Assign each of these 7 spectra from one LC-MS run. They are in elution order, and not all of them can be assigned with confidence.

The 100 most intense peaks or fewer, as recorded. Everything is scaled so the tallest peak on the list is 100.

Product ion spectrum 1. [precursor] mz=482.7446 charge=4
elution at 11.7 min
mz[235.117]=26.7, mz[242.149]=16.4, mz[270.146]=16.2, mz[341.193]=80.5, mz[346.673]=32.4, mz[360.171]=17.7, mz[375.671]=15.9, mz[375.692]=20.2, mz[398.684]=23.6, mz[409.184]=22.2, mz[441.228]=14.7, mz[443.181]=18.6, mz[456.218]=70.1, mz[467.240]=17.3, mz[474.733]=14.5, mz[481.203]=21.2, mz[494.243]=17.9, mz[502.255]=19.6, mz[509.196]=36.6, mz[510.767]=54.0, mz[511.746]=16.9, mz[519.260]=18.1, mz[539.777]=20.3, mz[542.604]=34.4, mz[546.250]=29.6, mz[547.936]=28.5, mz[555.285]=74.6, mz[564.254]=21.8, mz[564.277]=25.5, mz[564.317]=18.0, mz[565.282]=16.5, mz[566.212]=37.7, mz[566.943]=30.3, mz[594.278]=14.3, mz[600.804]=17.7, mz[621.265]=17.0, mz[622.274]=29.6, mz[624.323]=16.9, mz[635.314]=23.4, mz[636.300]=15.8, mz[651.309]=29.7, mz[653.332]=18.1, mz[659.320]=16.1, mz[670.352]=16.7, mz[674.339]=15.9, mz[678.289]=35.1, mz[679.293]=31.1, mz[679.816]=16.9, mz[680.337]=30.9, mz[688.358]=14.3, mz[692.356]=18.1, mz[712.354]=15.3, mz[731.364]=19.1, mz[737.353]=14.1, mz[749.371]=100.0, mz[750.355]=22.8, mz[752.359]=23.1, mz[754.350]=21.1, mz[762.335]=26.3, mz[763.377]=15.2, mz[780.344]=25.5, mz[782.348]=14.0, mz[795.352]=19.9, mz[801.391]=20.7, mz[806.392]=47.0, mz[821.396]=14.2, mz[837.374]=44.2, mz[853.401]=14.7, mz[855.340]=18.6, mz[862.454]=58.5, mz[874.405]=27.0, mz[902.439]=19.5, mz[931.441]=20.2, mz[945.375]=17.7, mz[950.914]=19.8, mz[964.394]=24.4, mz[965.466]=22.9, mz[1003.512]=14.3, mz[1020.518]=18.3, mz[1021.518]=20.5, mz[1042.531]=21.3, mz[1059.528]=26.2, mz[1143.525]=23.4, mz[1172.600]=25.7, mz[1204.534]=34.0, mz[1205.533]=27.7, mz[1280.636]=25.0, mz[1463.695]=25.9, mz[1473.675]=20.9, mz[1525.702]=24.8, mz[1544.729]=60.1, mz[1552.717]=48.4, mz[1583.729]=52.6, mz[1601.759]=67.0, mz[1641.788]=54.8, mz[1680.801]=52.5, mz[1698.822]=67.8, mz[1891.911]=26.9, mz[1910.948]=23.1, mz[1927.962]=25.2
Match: TK[Carbamidomethyl]PHC[Carbamidomethyl]NIGTIGHVDHGK
Confidence: 55%
Other contenders: TKPH[Carbamidomethyl]C[Carbamidomethyl]NIGTIGHVDHGK, 15%
Neutral mass: 1926.949 Da
Fragment assignments (top candidate): 341.193 (y3), 456.218 (y4), 555.285 (y5), 692.356 (y6), 346.673 (y6^2), 749.371 (y7), 862.454 (y8), 1020.518 (y10), 510.767 (y10^2), 624.323 (y12^2), 1544.729 (y14), 1641.788 (y15), 821.396 (y15^2), 547.936 (y15^3), 795.352 (b6), 965.466 (b8), 674.339 (y6-H2O), 731.364 (y7-H2O), 1003.512 (y10-NH3), 502.255 (y10-NH3^2), 270.146 (b2-NH3), 1927.962 (precursor), 409.184 (int GHVD), 622.274 (int PHC[Carbamidomethyl]NI), 679.293 (int PHC[Carbamidomethyl]NIG), 1021.518 (y10 13C)

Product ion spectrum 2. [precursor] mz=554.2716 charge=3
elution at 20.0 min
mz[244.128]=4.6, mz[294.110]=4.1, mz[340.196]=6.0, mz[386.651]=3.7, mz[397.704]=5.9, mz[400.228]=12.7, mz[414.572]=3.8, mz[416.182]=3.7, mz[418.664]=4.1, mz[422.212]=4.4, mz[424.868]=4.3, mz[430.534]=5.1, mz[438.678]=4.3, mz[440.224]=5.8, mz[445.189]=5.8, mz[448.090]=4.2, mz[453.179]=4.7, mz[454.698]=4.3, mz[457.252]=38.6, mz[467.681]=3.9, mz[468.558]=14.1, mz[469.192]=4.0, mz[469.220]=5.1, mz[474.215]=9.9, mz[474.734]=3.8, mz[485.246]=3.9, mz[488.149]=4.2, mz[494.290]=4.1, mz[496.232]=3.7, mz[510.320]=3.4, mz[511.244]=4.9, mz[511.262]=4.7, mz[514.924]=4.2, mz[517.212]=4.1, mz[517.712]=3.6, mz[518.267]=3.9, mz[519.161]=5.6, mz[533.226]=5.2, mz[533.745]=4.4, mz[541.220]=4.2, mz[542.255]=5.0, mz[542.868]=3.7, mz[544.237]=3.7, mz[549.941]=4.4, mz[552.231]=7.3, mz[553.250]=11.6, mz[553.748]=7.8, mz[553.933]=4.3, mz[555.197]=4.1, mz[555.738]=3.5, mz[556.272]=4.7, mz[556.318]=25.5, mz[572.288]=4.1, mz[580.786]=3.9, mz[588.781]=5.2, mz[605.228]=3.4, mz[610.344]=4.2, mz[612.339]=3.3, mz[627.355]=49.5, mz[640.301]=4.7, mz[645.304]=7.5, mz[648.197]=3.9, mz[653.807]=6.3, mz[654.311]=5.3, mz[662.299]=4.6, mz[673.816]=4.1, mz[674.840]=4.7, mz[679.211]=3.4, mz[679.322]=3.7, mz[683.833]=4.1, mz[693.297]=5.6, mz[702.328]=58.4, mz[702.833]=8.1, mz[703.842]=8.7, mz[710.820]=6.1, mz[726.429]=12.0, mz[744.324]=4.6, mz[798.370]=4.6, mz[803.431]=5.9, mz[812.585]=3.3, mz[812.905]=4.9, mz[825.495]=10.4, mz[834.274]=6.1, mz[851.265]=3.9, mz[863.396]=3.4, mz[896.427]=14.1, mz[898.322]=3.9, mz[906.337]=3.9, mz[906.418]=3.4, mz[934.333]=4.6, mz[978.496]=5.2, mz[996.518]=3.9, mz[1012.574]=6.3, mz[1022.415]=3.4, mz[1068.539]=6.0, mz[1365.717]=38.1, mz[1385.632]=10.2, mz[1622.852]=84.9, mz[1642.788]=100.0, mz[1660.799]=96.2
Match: EKPQEGEVVAVGPGAR + a calcium ion in place of two protons (+37.947 Da) (site open)
Confidence: 90%
Organism: Caulobacter vibrioides
Neutral mass: 1659.793 Da
Fragment assignments: 400.228 (y4), 457.252 (y5), 556.318 (y6), 627.355 (y7), 726.429 (y8), 825.495 (y9), 653.807 (y13^2), 702.328 (y14^2), 468.558 (y14^3), 418.664 (b7^2), 440.224 (y5-NH3), 645.304 (y13-NH3^2), 1385.632 (y14-H2O), 544.237 (b10-H2O^2), 1660.799 (precursor), 654.311 (y13^2 13C), 702.833 (y14^2 13C)

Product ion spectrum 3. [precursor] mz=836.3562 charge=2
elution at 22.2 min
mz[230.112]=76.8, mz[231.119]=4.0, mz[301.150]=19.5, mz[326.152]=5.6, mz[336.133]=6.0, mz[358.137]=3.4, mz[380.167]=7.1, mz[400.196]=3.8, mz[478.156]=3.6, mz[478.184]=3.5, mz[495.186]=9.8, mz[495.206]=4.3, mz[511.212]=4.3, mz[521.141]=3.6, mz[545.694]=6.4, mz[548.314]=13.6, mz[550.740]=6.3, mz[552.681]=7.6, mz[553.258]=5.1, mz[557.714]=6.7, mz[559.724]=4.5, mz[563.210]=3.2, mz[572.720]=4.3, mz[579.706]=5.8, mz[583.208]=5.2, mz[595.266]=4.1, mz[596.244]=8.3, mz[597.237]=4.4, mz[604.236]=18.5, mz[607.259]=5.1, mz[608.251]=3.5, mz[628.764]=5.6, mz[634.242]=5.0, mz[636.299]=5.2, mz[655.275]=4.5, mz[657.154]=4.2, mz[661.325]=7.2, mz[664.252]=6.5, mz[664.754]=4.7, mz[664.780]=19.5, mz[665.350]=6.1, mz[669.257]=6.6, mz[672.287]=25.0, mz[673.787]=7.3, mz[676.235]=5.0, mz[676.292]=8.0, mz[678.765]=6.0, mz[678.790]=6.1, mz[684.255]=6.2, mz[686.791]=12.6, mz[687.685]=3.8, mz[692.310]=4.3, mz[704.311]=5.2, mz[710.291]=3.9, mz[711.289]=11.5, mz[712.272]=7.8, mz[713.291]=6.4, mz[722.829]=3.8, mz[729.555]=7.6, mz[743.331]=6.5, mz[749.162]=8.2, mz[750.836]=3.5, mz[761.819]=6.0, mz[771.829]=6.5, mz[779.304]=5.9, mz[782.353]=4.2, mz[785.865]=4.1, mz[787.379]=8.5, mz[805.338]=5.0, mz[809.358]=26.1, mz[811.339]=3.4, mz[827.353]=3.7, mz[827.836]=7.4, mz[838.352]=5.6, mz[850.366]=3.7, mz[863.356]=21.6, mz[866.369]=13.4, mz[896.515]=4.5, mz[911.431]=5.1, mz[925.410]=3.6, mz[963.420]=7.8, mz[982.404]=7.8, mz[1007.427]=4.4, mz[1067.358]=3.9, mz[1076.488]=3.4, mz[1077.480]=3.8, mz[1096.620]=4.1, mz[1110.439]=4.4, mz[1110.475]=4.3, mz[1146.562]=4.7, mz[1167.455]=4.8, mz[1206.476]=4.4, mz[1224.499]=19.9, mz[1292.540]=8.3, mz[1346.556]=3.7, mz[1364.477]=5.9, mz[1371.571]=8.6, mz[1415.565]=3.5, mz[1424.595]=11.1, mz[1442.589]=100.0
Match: DAGHNTNVGDEGGFAPN
Confidence: 99%
Calculated monoisotopic mass: 1670.6921 Da
Organism: Caulobacter vibrioides
Neutral mass: 1670.698 Da
Fragment assignments: 230.112 (y2), 301.150 (y3), 863.356 (y9), 743.331 (y15^2), 495.186 (b5), 596.244 (b6), 710.291 (b7), 809.358 (b8), 866.369 (b9), 1110.439 (b11), 1167.455 (b12), 1224.499 (b13), 1371.571 (b14), 1442.589 (b15), 1206.476 (b13-H2O), 604.236 (b13-NH3^2), 1424.595 (b15-H2O), 713.291 (b15-NH3^2), 761.819 (b16-NH3^2), 827.353 (precursor-H2O^2), 827.836 (precursor-NH3^2), 380.167 (int AGHN)

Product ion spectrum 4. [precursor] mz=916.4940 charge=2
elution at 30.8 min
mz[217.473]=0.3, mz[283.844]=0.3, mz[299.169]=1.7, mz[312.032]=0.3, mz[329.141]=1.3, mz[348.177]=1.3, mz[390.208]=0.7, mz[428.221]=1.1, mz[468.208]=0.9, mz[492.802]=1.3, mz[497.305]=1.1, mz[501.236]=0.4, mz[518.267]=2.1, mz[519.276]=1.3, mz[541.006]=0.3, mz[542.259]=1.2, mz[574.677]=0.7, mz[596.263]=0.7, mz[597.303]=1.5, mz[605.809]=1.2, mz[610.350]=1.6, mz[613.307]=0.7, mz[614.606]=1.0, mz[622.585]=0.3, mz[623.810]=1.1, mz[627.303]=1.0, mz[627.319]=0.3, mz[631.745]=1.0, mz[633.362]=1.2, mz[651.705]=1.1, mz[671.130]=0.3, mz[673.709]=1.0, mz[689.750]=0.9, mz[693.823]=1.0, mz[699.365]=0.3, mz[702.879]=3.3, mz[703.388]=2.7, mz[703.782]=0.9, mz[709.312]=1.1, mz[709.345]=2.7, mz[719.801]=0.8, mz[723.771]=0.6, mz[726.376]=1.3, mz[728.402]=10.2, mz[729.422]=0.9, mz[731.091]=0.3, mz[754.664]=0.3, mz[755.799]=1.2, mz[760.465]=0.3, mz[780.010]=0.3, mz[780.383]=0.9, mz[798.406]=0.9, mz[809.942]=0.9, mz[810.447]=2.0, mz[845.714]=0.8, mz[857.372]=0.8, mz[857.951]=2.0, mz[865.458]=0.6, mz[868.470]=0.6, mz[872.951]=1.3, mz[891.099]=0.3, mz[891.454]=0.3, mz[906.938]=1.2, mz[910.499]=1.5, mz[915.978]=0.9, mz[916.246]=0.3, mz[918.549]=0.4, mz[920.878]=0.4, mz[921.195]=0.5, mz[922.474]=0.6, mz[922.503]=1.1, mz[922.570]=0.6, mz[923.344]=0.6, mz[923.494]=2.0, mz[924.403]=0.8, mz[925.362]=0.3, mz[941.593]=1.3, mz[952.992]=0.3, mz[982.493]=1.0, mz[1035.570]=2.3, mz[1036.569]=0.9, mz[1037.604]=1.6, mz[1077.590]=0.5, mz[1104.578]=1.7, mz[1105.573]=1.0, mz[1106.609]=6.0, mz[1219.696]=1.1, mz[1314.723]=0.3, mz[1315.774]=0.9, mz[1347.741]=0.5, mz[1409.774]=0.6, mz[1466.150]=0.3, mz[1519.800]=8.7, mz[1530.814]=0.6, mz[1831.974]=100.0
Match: VNVN[Deamidated]GGAIAIGHPIGASGAR
Confidence: 90%
Calculated monoisotopic mass: 1830.9700 Da
Organism: Caulobacter vibrioides
Neutral mass: 1830.973 Da
Fragment assignments: 390.208 (y4), 518.267 (y6), 728.402 (y8), 865.458 (y9), 922.474 (y10), 1035.570 (y11), 1106.609 (y12), 1219.696 (y13), 610.350 (y13^2), 1347.741 (y15), 702.879 (y16^2), 1519.800 (y17), 809.942 (y18^2), 428.221 (b4), 542.259 (b6), 726.376 (b8), 910.499 (b10), 1104.578 (b12), 1314.723 (b14), 501.236 (y6-NH3), 857.951 (y19-H2O^2), 468.208 (b5-NH3), 596.263 (b7-NH3), 709.345 (b8-NH3), 780.383 (b9-NH3), 1831.974 (precursor), 299.169 (int GGAI), 1036.569 (y11 13C), 1105.573 (b12 13C)

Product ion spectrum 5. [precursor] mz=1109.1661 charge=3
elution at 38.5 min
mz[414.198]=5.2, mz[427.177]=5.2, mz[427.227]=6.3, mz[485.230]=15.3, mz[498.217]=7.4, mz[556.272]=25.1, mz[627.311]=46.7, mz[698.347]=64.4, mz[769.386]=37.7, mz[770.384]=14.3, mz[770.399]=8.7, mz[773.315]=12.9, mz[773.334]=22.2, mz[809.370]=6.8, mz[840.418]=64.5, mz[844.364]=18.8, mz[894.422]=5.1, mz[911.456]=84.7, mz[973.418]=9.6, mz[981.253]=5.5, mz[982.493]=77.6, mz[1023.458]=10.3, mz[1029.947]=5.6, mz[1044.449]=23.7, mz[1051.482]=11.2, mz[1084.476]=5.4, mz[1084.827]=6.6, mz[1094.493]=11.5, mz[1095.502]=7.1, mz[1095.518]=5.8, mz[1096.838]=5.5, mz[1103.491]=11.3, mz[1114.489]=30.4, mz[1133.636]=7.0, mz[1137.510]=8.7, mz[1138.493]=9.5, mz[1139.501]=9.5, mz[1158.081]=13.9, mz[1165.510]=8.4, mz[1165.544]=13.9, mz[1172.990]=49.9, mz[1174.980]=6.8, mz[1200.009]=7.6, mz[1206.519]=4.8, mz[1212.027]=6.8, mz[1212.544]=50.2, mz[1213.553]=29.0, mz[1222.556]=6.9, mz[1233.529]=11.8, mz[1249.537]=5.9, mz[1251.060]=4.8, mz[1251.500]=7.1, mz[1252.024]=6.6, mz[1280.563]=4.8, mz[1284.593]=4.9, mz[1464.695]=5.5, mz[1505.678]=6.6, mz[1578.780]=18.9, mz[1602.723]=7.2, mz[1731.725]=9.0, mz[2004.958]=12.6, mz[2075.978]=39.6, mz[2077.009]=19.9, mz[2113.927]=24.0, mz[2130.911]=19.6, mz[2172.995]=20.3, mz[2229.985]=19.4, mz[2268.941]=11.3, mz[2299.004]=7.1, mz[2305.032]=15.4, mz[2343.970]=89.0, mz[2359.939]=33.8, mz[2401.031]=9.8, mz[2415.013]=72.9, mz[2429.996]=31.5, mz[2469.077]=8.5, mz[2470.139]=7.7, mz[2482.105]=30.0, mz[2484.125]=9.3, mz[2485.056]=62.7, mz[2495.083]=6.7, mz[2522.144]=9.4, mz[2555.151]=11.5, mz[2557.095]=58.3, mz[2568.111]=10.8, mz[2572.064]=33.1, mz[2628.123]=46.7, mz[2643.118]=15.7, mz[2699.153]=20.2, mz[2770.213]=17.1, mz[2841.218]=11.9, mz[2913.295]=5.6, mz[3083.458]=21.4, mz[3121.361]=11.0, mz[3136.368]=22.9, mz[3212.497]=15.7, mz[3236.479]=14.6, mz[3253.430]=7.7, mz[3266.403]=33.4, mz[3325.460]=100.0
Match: AAAAEAAAAAAAAPAVEEAPAEEAPAAEAPAEEAAEG plus a potassium ion in place of a proton (+37.956 Da), site not determined
Confidence: 40%
Neutral mass: 3324.476 Da
Fragment assignments: 773.334 (y8), 844.364 (y9), 973.418 (y10), 1044.449 (y11), 1212.544 (y13), 2343.970 (y24), 2415.013 (y25), 2557.095 (y27), 2628.123 (y28), 2699.153 (y29), 2770.213 (y30), 2841.218 (y31), 414.198 (b5), 485.230 (b6), 556.272 (b7), 627.311 (b8), 698.347 (b9), 769.386 (b10), 840.418 (b11), 911.456 (b12), 982.493 (b13), 1578.780 (b19), 2113.927 (b24), 2482.105 (b28), 3121.361 (b35), 3236.479 (y36-H2O), 1103.491 (precursor-NH3^3), 3325.460 (precursor), 498.217 (int PAEEA), 770.384 (b10 13C), 1213.553 (y13 13C)

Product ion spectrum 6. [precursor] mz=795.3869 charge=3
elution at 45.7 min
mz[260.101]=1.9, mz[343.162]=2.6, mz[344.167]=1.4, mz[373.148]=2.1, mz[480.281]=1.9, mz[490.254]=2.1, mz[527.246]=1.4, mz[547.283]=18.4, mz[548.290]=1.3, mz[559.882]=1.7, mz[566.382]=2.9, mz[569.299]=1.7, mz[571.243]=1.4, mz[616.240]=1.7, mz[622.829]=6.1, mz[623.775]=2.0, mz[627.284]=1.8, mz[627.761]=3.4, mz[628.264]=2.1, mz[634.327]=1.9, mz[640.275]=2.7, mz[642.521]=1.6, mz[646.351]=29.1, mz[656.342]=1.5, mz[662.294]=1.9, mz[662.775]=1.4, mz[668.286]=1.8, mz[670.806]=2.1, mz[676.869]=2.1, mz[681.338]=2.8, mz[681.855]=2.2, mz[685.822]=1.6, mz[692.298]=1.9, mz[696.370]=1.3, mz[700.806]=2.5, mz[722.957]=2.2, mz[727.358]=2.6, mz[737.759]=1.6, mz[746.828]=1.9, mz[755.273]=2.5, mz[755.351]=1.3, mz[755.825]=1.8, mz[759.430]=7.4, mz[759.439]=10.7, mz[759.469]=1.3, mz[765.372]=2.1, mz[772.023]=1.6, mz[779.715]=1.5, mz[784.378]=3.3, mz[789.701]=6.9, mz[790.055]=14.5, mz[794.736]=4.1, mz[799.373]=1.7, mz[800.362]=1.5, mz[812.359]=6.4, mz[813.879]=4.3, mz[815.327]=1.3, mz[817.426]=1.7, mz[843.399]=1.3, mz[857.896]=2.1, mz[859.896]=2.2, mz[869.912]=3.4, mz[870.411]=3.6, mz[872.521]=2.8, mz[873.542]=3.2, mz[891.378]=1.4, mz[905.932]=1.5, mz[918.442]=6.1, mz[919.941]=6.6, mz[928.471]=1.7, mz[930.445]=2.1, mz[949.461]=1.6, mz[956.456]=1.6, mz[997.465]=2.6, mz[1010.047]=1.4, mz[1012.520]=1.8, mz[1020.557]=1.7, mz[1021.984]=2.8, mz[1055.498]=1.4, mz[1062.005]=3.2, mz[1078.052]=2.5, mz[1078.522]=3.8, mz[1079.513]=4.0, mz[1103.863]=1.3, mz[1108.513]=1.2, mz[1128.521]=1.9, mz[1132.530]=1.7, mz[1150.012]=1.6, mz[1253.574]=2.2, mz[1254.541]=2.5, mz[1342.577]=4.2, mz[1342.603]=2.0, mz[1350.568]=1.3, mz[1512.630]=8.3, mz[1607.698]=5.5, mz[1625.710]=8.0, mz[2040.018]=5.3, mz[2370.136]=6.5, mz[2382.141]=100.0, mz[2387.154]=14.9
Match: not identified
Neutral mass: 2383.139 Da

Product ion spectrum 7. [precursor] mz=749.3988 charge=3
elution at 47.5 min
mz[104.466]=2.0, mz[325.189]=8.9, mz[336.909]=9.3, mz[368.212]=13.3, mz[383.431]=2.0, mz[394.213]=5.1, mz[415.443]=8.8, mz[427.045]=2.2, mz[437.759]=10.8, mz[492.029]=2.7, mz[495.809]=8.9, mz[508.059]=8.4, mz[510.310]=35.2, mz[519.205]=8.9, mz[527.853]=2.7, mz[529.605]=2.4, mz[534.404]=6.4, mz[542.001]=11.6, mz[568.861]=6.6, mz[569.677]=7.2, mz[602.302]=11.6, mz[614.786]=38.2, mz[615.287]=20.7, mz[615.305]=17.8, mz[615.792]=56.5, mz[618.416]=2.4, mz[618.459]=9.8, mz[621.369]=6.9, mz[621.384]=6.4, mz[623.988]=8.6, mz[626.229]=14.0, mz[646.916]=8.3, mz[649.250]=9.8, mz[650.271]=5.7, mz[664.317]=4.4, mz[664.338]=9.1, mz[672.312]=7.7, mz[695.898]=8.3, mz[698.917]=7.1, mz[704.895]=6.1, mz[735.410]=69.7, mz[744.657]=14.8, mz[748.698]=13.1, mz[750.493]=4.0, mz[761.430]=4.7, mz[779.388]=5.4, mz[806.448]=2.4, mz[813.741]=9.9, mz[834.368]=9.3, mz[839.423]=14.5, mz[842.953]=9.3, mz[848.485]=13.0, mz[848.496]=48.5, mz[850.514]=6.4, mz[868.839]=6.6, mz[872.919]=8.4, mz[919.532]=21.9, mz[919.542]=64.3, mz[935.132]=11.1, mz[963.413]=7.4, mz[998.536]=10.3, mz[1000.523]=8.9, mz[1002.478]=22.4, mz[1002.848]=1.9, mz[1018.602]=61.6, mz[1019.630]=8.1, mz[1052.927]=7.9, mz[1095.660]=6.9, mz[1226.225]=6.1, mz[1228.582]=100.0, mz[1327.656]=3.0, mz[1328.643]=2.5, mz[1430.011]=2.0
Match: K[Carbamidomethyl]GPAPLNLAVPEYEFLSDTK
Confidence: 35%
Other contenders: [Carbamidomethyl]-KGPAPLNLAVPEYEFLSDTK, 5%
Neutral mass: 2245.175 Da
Fragment assignments (top candidate): 839.423 (y7), 1002.478 (y8), 1228.582 (y10), 614.786 (y10^2), 1327.656 (y11), 664.317 (y11^2), 621.369 (b6), 735.410 (b7), 368.212 (b7^2), 848.496 (b8), 919.532 (b9), 1018.602 (b10), 394.213 (b4-NH3), 325.189 (int PLN), 519.205 (int PEYE), 615.287 (y10^2 13C)

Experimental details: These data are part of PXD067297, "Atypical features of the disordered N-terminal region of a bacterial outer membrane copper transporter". Source organism: Caulobacter vibrioides NA1000. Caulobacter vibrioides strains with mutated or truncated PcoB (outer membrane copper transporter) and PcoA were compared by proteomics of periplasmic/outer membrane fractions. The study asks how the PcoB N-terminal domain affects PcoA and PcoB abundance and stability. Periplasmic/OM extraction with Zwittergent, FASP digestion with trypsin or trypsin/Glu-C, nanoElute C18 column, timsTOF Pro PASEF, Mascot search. Experimental condition: strain: NA1000; medium: PYE. Protease: trypsin. Instrument | timsTOF Pro.